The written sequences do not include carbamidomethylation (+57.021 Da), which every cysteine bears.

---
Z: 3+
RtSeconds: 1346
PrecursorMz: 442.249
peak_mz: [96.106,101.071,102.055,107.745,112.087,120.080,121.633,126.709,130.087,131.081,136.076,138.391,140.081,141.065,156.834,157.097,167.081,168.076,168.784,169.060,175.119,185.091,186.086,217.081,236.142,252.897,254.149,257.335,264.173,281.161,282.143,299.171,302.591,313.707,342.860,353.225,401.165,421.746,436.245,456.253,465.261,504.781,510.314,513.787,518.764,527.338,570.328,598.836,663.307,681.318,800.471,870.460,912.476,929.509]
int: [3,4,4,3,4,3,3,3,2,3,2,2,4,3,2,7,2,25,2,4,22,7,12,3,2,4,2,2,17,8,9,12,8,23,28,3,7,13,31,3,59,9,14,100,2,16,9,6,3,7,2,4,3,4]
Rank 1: QGLPSSEVPVRR
Confidence: 0.99
Not ruled out: none close
PTMs: none
Explained intensity: 87%
Backbone bonds with an ion: 8 of 11
Protein match: Plasma membrane ATPase (ASPBRDRAFT_131155, A0A1L9UCL1)
Neutral mass: 1323.725 Da
Annotation:
- 101.071: a1
- 102.055: imm(E)
- 112.087: imm(R-NH3)
- 157.097: PS-CO internal
- 167.081: PS-H2O internal
- 168.076: b2-H2O
- 169.060: b2-NH3
- 175.119: y1
- 185.091: PS internal
- 186.086: b2
- 217.081: SE internal
- 264.173: y4++
- 281.161: b3-H2O
- 282.143: b3-NH3
- 299.171: b3
- 313.707: y5++
- 342.860: y9+++
- 353.225: PVR internal
- 401.165: PSSE internal
- 421.746: y7++
- 436.245: parent-H2O+++
- 456.253: y8-H2O++
- 465.261: y8++
- 504.781: y9-H2O++
- 510.314: y4-NH3
- 513.787: y9++
- 527.338: y4
- 570.328: y10++
- 598.836: y11++
- 681.318: b7-H2O
- 929.509: y8

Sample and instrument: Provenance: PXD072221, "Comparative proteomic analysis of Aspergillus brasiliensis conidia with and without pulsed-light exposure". Sample species: Aspergillus brasiliensis CBS 101740. Sample conditions: strain: CBS 101740; material: conidia; treatment: untreated control; dose: 0 J/cm2. Proteins were subjected to digestion with trypsin. Which instrument? Q Exactive HF.